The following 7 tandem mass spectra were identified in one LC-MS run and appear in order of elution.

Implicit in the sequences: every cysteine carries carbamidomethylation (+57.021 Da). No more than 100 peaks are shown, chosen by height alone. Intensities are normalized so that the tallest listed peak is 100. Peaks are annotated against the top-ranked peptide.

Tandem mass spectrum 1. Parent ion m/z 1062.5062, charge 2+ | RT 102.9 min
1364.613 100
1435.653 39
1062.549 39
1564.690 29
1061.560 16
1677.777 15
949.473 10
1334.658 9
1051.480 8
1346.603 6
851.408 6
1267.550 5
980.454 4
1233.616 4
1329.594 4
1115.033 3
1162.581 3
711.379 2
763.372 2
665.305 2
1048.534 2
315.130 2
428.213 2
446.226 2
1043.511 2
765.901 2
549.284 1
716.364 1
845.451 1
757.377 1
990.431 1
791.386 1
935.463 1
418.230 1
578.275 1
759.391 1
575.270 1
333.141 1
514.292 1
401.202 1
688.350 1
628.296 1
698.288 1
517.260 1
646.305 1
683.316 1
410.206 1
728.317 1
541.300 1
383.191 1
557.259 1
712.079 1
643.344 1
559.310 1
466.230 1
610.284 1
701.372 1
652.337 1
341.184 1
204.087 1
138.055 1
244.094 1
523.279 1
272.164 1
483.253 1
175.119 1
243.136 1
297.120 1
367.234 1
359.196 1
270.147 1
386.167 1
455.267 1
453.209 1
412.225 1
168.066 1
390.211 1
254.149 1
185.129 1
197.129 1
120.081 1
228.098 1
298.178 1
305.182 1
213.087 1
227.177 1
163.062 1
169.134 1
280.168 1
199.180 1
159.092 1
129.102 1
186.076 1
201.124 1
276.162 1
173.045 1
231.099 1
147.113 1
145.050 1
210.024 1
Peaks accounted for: y13 1364.613, y14 1435.653, y15 1564.690, y16 1677.777, y10 1051.480, y13-H2O 1346.603, y8 851.408, y12 1267.550, y9 980.454, y6 665.305, b4-H2O 315.130, b5-H2O 428.213, b5 446.226, a5 418.230, y5 578.275, b8 759.391, b4 333.141, b7 688.350, b6-H2O 541.300, b6 559.310, b3-H2O 244.094, y1 175.119, internal-LE 243.136, internal-SSAL 359.196, internal-AL 185.129, internal-LL 227.177, internal-LL-CO 199.180
Top candidate: SSSALLEAPSEAESVSACATR isolated at M+1, probable
PTMs: only the fixed ones
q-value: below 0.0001
Protein match: Thrombospondin type 1 domain-containing protein (BN1205_039400, A0A125YSS9)
Protein's organism: Toxoplasma gondii

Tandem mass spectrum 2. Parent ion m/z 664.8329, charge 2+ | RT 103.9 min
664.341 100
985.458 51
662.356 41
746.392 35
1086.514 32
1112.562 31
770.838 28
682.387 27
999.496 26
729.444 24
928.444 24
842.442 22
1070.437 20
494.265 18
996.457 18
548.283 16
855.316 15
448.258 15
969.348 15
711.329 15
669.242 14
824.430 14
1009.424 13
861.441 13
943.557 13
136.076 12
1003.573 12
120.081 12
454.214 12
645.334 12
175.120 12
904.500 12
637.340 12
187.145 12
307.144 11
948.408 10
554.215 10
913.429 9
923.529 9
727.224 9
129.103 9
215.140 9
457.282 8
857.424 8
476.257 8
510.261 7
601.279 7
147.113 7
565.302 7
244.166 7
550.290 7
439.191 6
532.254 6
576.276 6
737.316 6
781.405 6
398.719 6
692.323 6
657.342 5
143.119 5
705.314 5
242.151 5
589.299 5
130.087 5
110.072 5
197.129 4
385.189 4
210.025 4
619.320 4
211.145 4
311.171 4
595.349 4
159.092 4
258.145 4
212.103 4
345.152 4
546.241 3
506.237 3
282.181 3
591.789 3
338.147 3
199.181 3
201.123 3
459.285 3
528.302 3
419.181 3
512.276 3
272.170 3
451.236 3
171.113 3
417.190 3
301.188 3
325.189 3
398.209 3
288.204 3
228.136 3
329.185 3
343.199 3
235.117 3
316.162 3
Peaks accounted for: y8 985.458, y9 1086.514, y7 928.444, F immonium 120.081, y3 454.214, y2 307.144, y1-H2O 129.103, b9-NH3 857.424, y4 601.279, y1 147.113, b3 242.151, y1-NH3 130.087, y10-NH3^2 591.789, b4-H2O 325.189, b4 343.199
Top candidate: AGLTGAQQFFCK isolated at M+1, confident
PTMs: only the fixed ones
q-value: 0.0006
Protein match: DEAD-box RNA helicase-like protein or U3 small nucleolar RNA-associated protein 25 (BN1205_018240, V4ZW48)
Protein's organism: Toxoplasma gondii

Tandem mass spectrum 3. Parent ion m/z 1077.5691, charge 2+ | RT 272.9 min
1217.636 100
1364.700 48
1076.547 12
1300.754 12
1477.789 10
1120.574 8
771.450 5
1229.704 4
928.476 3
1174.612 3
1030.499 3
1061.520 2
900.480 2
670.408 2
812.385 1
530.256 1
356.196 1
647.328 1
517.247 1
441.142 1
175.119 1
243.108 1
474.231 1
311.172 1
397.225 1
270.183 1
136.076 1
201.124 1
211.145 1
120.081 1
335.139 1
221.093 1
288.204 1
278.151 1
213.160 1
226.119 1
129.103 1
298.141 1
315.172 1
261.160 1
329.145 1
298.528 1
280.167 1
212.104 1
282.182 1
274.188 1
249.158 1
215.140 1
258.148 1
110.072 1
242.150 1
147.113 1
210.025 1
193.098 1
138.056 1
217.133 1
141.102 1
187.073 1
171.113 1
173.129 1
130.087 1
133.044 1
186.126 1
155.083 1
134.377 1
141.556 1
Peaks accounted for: y10 1217.636, y11 1364.700, y12 1477.789, y9 1120.574, y6 771.450, y7 900.480, y5 670.408, b5-NH3 530.256, y1 175.119, internal-NQ 243.108, internal-PLW 397.225, b3 270.183, Y immonium 136.076, internal-PL 211.145, F immonium 120.081, internal-GY 221.093, b2 213.160, internal-LF 261.160, y2 274.188, internal-QL 242.150, internal-GY-CO 193.098, internal-IG 171.113, internal-PG 155.083
Top candidate: VIGYNQLFPGYETPLWVR isolated at M+2, probable
PTMs: none
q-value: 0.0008

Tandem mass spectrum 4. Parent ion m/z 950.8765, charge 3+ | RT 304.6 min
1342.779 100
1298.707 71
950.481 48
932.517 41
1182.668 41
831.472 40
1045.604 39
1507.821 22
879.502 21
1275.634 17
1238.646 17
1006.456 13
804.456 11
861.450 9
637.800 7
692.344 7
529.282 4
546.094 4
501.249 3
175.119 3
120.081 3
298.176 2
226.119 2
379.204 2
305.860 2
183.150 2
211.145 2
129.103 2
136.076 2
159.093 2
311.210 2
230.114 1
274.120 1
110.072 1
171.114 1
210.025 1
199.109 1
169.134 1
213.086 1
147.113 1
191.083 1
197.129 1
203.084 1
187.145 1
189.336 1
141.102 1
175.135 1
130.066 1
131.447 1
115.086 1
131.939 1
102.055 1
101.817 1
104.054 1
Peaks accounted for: y12 1342.779, y8 932.517, y22^2 1182.668, y7 831.472, y9 1045.604, b15 1507.821, y1 175.119, F immonium 120.081, internal-VTP 298.176, y3 379.204, internal-PL-CO 183.150, internal-PL 211.145, internal-AMA 274.120, internal-AV 171.114, internal-TP 199.109, internal-AM 203.084, E immonium 102.055, M immonium 104.054
Top candidate: LAMAVAQQRPLGAVTPSLITPELIFGR isolated at M+1, probable
PTMs: none
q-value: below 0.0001
Protein match: ER membrane protein complex subunit 1 (BN1205_043540, B9QF45)
Protein's organism: Toxoplasma gondii

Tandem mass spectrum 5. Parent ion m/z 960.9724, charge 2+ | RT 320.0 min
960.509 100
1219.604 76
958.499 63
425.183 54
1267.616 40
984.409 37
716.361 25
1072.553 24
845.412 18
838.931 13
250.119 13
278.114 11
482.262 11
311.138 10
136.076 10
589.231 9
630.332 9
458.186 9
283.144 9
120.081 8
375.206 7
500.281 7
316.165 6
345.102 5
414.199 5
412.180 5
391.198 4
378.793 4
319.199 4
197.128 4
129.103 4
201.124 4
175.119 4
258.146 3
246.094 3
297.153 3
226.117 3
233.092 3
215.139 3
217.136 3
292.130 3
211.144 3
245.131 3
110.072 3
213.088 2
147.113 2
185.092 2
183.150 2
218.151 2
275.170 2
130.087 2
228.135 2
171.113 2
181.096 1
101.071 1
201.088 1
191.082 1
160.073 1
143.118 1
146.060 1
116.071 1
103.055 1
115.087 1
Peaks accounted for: y10 1219.604, y8 958.499, b3 425.183, y6 716.361, y7 845.412, a2 250.119, b2 278.114, y4 482.262, internal-YF 311.138, Y immonium 136.076, internal-YF-CO 283.144, F immonium 120.081, internal-LFN 375.206, y7-H2O^2 414.199, y3 319.199, y1-H2O 129.103, y2-NH3 201.124, y1 147.113, y2 218.151, y1-NH3 130.087, internal-NL 228.135
Top candidate: NYFYLFNLESFYTAK isolated at M+1, confident
PTMs: none
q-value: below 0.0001
Protein match: Pre-mRNA processing splicing factor PRP8 (BN1205_023800, B6KJP5)
Protein's organism: Toxoplasma gondii

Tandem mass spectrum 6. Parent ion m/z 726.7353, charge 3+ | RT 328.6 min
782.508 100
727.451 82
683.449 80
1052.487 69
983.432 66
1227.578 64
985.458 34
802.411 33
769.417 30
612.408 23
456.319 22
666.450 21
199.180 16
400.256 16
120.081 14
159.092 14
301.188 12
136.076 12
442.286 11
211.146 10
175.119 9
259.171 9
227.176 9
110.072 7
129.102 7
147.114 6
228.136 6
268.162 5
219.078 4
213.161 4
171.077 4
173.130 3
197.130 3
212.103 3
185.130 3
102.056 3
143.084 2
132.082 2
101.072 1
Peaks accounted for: y8 782.508, y7 683.449, y6 612.408, a2 199.180, y4 400.256, W immonium 159.092, y3 301.188, Y immonium 136.076, internal-IP 211.146, b2 227.176, H immonium 110.072, y1-H2O 129.102, y1 147.114, internal-NL 228.136, internal-VI 213.161, internal-PN 212.103, E immonium 102.056
Top candidate: LIPNHDNLYEWVAVIVGPK isolated at M+1, probable
PTMs: none
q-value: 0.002
Protein match: Putative ubiquitin conjugating enzyme E2 (TGRH88_032980, A0A7J6K513)
Protein's organism: Toxoplasma gondii

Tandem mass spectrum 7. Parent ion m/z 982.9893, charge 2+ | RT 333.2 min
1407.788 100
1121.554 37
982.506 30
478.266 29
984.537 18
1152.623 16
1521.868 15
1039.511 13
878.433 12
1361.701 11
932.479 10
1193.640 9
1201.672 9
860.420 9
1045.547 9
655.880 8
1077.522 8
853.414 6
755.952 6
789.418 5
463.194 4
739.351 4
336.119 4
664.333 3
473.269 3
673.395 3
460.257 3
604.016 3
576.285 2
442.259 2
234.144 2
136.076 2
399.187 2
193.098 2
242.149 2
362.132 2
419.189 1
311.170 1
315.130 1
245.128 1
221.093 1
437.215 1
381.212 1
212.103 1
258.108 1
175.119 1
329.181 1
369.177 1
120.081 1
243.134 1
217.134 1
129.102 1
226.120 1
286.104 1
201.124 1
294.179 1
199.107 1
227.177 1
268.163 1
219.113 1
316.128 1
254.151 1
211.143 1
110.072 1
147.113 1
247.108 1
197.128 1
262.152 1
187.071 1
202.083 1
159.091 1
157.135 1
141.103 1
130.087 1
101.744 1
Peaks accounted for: y4 478.266, y9 1152.623, y8 1039.511, b3 336.119, y4-H2O 460.257, y2 234.144, Y immonium 136.076, a2 193.098, b2 221.093, y3 381.212, F immonium 120.081, y1-H2O 129.102, y1 147.113, W immonium 159.091, y1-NH3 130.087
Top candidate: GYDAAGYILFWEVPFSK isolated at M+2, probable
PTMs: none
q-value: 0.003

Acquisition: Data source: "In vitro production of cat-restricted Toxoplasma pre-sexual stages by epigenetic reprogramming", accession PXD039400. Species in the dataset: Homo sapiens and Toxoplasma gondii RH. The sample: strain: RH AP2XII-1 mAID / AP2XI-2 mAID; material: infected human foreskin fibroblast cells; genotype: AP2XII-1 and AP2XI-2 conditional double knockdown (auxin-inducible degron); treatment: indole-3-acetic acid (AP2 depletion); time: 48 h; medium: DMEM with 10% fetal bovine serum. The digestion used trypsin. Spectra were acquired on Q Exactive HF.